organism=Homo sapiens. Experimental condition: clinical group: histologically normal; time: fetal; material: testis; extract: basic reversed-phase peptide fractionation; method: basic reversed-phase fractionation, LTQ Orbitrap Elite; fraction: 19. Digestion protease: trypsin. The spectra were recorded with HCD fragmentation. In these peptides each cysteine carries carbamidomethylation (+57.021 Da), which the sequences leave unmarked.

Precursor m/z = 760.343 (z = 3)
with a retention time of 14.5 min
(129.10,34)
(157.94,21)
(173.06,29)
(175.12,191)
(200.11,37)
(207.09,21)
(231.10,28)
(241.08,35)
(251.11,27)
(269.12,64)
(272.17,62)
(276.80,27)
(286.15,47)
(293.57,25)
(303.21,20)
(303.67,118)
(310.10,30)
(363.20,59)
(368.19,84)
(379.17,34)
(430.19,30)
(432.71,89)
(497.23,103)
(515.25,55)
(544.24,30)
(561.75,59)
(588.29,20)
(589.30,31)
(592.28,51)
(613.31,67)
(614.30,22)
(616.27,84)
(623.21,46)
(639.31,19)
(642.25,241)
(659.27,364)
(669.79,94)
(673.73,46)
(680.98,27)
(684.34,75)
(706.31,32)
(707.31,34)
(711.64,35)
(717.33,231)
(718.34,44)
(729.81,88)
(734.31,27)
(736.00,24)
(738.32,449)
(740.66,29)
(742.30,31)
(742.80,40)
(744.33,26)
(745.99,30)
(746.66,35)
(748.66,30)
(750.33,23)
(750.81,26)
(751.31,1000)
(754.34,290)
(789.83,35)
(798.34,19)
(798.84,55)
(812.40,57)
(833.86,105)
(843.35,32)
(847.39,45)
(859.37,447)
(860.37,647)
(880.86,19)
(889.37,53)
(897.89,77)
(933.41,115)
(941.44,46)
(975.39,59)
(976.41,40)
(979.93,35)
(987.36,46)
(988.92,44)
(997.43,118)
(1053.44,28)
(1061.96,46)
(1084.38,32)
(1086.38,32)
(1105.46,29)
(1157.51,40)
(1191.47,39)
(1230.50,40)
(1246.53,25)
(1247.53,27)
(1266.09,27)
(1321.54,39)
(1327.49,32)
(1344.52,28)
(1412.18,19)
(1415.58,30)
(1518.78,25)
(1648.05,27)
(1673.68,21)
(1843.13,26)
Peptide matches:
#1 ERQAQAQESEEEEESRSTR (confident)
Modified residues: none
Calculated monoisotopic mass: 2278.0058 Da
Intensity explained: 33%
Bonds covered: 16 of 18
Protein: DnaJ homolog subfamily C member 17 (DNAJC17, Q9NVM6)
Position in protein: 104-122
Observed mass: 2278.007 Da
Fragment assignments: 175.12 is y1; 269.12 is b2-NH3; 286.15 is b2; 303.67 is y5++; 363.20 is y3; 368.19 is y6++; 432.71 is y7++; 497.23 is y8++; 561.75 is y9++; 589.30 is y5-NH3; 613.31 is b5; 669.79 is y11++; 684.34 is b6; 717.33 is y18+++; 718.34 is y6-NH3; 734.31 is y12++; 754.34 is parent-H2O+++; 789.83 is y13-NH3++; 798.34 is y13++; 812.40 is b7; 833.86 is y14++; 847.39 is y7-NH3; 880.86 is b15++; 889.37 is y15-NH3++; 897.89 is y15++; 933.41 is y16++; 941.44 is b8; 988.92 is y17-NH3++; 997.43 is y17++; 1105.46 is y9-NH3; 1157.51 is b10; 1321.54 is y11-NH3; 1673.68 is b14